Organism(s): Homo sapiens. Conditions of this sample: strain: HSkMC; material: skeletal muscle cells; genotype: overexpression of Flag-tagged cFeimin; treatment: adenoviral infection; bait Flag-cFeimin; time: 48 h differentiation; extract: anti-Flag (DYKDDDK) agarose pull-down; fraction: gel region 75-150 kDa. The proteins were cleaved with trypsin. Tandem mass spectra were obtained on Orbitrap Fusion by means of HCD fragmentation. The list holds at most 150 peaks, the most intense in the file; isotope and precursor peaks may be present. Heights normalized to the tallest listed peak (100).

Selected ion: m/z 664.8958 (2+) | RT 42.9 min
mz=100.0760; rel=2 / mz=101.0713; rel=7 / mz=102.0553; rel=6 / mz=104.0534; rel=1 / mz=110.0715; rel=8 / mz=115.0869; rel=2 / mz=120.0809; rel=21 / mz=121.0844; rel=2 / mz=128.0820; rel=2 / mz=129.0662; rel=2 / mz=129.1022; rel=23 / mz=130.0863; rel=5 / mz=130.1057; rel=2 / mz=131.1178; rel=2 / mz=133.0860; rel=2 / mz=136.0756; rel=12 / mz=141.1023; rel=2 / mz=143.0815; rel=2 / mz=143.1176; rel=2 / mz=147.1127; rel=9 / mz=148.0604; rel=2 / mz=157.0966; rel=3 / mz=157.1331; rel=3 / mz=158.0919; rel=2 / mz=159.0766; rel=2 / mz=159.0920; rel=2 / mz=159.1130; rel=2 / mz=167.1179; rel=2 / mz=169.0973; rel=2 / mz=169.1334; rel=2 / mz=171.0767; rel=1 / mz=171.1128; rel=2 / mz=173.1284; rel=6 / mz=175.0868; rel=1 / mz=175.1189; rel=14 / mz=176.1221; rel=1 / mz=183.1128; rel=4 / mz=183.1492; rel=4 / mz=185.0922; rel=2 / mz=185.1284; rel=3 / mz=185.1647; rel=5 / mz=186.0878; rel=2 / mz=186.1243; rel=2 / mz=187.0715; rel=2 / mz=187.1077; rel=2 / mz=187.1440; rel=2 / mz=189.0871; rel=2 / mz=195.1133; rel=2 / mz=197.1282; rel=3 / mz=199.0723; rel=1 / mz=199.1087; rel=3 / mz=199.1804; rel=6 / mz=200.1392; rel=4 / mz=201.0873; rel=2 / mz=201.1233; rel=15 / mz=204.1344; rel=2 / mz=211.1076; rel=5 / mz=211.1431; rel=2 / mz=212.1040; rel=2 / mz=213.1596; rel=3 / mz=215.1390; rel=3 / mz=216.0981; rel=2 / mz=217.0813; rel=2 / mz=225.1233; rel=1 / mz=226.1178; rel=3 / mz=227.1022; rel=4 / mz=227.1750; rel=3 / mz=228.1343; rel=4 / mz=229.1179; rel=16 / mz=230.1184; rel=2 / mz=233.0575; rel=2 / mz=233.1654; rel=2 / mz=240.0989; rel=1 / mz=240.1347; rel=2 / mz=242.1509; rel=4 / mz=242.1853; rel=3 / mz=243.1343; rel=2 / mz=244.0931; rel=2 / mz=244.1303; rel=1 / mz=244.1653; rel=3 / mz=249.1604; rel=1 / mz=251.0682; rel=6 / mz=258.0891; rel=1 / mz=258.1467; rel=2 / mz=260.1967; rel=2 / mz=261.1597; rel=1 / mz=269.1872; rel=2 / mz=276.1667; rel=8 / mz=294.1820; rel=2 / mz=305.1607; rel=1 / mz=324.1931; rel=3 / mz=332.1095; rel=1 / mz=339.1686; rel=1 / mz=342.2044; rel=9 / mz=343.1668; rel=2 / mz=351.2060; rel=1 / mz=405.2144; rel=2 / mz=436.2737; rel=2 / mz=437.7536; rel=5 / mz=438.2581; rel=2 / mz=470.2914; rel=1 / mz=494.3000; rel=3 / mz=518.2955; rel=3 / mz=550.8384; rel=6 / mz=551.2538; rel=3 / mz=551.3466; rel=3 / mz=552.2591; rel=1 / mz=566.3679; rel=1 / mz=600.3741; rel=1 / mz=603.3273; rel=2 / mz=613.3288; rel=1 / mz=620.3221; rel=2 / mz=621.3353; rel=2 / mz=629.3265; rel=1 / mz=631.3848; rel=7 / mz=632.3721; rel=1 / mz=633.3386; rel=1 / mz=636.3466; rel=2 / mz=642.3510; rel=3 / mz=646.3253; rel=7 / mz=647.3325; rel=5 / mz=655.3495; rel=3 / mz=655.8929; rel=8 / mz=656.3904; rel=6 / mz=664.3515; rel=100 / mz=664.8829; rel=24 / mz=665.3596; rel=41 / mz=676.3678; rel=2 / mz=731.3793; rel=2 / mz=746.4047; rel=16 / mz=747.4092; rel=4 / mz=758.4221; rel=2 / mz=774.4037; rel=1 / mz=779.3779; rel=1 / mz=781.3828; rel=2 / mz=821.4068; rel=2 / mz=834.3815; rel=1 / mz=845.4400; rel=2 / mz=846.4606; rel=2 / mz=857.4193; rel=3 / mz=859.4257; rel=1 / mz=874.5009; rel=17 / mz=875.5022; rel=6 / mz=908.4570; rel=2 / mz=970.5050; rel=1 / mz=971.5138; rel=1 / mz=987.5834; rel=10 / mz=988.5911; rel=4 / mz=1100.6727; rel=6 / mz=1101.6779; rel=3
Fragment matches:
mz,ion
175.1189,y1 +R
276.1667,y2 +T
405.2144,y3 +E
518.2955,y4 +L
631.3848,y5 +L
746.4047,y6 +D
874.5009,y7 +K
437.7536,y7 2+
987.5834,y8 +L
494.3000,y8 2+
1100.6727,y9 +L
550.8384,y9 2+
600.3741,y10 2+ +V
229.1179,b2 +EV
342.2044,b3 +L
158.0919,y1-NH3
211.1076,b2-H2O
324.1931,b3-H2O
102.0553,a1
201.1233,a2
655.8929,p-H2O 2+
176.1221,y1 isotope
438.2581,y7 2+ isotope
656.3904,p-H2O 2+ isotope
747.4092,y6 isotope
875.5022,y7 isotope
988.5911,y8 isotope
1101.6779,y9 isotope
Top candidate: EVLLKDLLETR (99%)
Elemental formula: C59H105N15O19; Monoisotopic mass: 1327.7711 Da; Mass error: +4.5 ppm; Explained intensity: 28%; Backbone bonds with an ion: 10 of 10; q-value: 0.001; Species: Homo sapiens; Precursor neutral mass: 1327.777 Da; Residues whose order the peaks leave open: none